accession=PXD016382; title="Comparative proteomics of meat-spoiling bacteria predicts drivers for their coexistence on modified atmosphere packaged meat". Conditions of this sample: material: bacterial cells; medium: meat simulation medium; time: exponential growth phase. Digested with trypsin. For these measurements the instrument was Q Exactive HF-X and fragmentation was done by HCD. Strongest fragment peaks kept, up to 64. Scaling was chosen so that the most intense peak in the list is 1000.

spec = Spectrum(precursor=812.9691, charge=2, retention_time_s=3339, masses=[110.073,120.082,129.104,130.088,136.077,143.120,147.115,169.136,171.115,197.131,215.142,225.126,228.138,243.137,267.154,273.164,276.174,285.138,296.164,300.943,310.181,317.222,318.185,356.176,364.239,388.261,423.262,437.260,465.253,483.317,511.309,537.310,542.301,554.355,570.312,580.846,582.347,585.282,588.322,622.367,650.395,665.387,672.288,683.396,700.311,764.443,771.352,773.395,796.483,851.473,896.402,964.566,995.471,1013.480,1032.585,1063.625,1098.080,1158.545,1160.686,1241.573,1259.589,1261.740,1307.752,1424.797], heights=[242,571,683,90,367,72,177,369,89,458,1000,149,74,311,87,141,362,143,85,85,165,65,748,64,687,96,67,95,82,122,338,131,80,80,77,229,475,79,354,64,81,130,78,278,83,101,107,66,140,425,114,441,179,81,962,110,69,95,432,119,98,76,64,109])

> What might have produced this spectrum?
GLFFKPAIEYAAGLK
Confidence: 0.99

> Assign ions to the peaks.
y1+ (147.115), y3+ (317.222), y4+ (388.261), y6+ (622.367), y10+ (1032.585), y11+ (1160.686), y11++ (580.846), y12+ (1307.752), b2+ (171.115), b3+ (318.185), b4+ (465.253), y1-H2O+ (129.104), y1-NH3+ (130.088), a2+ (143.120), a4+ (437.260), imm F (120.082), imm Y (136.077)

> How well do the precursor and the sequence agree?
Calculated m/z 812.9585 implies an error of +13.0 ppm.

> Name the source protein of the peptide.
Glycosyltransferase family 2 protein (KII88_09670, A0AB35G1L2, Leuconostoc gelidum), residues 294 to 308; the same sequence is also encoded elsewhere (other genes: 1).